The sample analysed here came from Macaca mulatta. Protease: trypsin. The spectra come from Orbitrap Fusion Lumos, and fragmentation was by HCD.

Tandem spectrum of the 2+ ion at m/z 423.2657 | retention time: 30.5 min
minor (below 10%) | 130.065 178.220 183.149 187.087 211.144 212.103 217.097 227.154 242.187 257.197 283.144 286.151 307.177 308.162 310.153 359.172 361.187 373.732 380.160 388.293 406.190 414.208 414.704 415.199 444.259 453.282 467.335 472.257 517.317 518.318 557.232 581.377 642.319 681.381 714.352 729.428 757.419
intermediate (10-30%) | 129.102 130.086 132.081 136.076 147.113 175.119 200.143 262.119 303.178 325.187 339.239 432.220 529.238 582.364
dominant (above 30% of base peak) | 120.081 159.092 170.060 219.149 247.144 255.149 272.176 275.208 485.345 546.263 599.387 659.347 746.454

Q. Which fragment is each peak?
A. y1+ +K = 147.113, y2+ +K = 275.208, y3+ +I = 388.293, y4+ +P = 485.345, y5+ +N = 599.387, y6+ +F = 746.454, y6++ = 373.732, b2+ +VF = 247.144, b3+ +N = 361.187, y1-H2O+ = 129.102, y1-NH3+ = 130.086, y2-H2O+ = 257.197, y4-H2O+ = 467.335, y5-NH3+ = 582.364, y6-NH3+ = 729.428, a2+ = 219.149, int PI-CO = 183.149, int PI = 211.144, int NP = 212.103, int IK = 242.187, int FN = 262.119, int NPI = 325.187, int PIK = 339.239, int FNP = 359.172, int NPIK = 453.282, int FNPI = 472.257, imm F = 120.081

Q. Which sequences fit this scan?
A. VFNPIKK - 0.99

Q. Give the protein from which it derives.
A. Ceruloplasmin (CP, F7GFB4), residues 907 to 913 (shared; other genes: 1).

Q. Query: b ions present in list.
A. b2 and b3.

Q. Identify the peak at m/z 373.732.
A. m/z 373.732 is identified as y6++, representing the last 6 residues (FNPIKK), charge 2+.